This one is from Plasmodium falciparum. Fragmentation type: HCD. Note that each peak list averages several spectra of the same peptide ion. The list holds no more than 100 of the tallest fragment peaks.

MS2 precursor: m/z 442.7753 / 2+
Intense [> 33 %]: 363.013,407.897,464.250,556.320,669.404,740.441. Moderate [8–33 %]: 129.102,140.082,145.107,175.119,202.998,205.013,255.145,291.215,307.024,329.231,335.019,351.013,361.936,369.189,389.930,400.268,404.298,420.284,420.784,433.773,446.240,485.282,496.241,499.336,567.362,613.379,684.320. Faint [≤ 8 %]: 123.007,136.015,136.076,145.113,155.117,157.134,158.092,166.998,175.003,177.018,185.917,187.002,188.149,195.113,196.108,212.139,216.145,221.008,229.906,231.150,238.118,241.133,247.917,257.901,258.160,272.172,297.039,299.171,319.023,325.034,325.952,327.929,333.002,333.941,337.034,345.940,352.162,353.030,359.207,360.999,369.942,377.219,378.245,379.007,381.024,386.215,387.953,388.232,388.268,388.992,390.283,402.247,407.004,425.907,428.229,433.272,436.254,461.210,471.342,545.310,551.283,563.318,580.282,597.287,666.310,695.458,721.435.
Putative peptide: (+144.10)-ALAVNPR, 99%
PTMs: an iTRAQ 4-plex tag on the N-terminus; Calculated mass: 883.5361 Da; Share of listed intensity explained: 26%; Bonds covered: 6 of 6; Stretches of unproven order: none
Assignments: 145.107 cleaved tag | 158.092 y1-17 | 175.119 y1 | 188.149 a1 | 216.145 b1 | 255.145 y2-17 | 272.172 y2 | 329.231 b2 | 369.189 y3-17 | 386.215 y3 | 400.268 b3 | 433.773 precursor-18^2+ | 471.342 a4 | 485.282 y4 | 499.336 b4 | 556.320 y5 | 613.379 b5 | 669.404 y6